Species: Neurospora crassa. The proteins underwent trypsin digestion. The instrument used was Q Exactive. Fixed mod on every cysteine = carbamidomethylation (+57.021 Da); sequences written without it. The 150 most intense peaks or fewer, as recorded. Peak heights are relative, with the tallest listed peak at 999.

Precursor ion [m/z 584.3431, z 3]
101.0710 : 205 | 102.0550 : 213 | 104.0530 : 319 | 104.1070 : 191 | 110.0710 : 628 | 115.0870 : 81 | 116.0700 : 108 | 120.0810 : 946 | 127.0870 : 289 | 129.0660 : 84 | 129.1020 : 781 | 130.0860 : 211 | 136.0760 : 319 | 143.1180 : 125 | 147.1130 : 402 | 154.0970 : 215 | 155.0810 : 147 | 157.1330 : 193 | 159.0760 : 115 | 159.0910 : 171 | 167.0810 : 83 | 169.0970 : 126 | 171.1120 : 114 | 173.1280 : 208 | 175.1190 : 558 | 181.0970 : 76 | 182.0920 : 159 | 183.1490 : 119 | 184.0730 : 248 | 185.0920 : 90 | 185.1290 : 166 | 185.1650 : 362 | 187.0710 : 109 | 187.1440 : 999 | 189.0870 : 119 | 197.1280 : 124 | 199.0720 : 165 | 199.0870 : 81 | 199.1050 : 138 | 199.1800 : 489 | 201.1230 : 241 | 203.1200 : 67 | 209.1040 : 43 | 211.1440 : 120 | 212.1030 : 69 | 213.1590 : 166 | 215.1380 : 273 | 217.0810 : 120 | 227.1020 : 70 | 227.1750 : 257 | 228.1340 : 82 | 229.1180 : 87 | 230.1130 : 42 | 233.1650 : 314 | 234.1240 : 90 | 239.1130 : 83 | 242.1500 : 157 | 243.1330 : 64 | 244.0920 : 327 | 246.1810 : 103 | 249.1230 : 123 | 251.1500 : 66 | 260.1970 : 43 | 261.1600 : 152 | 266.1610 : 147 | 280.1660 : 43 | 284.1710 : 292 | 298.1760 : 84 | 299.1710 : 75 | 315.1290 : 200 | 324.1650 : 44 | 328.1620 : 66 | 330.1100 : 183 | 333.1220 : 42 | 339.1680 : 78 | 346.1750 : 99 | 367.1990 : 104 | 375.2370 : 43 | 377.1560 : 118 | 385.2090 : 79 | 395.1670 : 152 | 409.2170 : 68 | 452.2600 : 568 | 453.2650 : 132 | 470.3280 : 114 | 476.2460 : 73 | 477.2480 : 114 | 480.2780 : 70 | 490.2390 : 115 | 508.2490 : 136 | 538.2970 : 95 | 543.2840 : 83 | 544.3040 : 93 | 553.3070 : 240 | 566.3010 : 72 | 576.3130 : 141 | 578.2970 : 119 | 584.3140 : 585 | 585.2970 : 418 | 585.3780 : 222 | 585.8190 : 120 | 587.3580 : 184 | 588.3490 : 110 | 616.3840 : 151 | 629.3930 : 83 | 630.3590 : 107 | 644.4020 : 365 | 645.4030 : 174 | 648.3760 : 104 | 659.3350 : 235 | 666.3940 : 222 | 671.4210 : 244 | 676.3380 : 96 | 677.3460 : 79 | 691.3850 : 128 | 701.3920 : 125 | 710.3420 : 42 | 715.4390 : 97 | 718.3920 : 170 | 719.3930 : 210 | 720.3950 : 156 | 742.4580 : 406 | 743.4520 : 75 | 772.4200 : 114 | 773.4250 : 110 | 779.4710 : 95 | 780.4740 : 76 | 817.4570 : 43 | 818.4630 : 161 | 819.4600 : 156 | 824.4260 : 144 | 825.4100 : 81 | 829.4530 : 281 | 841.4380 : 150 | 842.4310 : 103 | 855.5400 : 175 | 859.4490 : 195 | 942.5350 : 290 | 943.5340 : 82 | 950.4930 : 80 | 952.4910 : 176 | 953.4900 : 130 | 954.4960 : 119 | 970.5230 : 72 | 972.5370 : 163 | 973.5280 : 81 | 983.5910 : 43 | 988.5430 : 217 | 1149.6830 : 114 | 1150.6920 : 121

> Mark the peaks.
m/z 110.07: Imm-H
m/z 129.10: y1-H2O
m/z 130.09: y1-NH3
m/z 147.11: y1
m/z 266.16: y2-H2O
m/z 284.17: y2
m/z 299.17: b3-H2O
m/z 452.26: y4
m/z 453.27: y4+i
m/z 544.30: b5
m/z 553.31: y5
m/z 648.38: y6-H2O
m/z 659.34: b6
m/z 666.39: y6
m/z 772.42: b7
m/z 773.43: b7+i
m/z 779.47: y7
m/z 780.47: y7+i
m/z 841.44: b8-H2O
m/z 842.43: b8-NH3
m/z 859.45: b8
m/z 972.54: b9

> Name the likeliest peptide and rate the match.
KTSNIDLSLILTPAHK (99%)

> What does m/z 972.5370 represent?
m/z 972.5370, ion b9, the first 9 residues (KTSNIDLSL), charge 1+.

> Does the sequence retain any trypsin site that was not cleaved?
The enzyme failed to cut after K1, giving a count of 1.

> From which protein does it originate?
Glutamate synthase [NADH] (en(am)-2, V5IN94), residues 1262 to 1277.